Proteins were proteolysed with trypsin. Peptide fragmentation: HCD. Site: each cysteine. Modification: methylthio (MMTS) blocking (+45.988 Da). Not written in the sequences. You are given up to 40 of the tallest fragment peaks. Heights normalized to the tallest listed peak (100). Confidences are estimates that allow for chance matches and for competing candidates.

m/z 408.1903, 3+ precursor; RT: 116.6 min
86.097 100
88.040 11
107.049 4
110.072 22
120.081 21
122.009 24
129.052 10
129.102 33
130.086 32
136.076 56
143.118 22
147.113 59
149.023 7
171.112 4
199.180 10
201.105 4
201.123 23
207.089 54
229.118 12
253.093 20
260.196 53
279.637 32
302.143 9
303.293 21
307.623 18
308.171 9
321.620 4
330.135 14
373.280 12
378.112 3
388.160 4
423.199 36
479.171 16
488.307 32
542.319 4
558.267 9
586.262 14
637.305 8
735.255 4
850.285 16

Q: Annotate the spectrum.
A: y1 at 147.11, y2 at 260.20, y3 at 373.28, y4 at 488.31, y5 at 637.31, b2 at 171.11, b3 at 308.17, b4 at 423.20, b5 at 586.26, b6 at 735.26, b7 at 850.29, y1-H2O at 129.10, y1-NH3 at 130.09, a2 at 143.12, a5 at 558.27, internal DI-CO at 201.12, internal DI at 229.12, internal HD at 253.09, internal CDI at 378.11, imm L/I at 86.10, imm D at 88.04, imm H at 110.07, imm Y at 136.08

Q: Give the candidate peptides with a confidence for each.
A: GLHDYCDIIK
Confidence: 99%
Close rivals: nothing close

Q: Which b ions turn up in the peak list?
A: b2, b3, b4, b5, b6 and b7.

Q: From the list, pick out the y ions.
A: y1, y2, y3, y4 and y5.

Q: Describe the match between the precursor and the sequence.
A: Calculated m/z 408.1913 implies an error of -2.6 ppm.

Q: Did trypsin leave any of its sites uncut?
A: None were missed.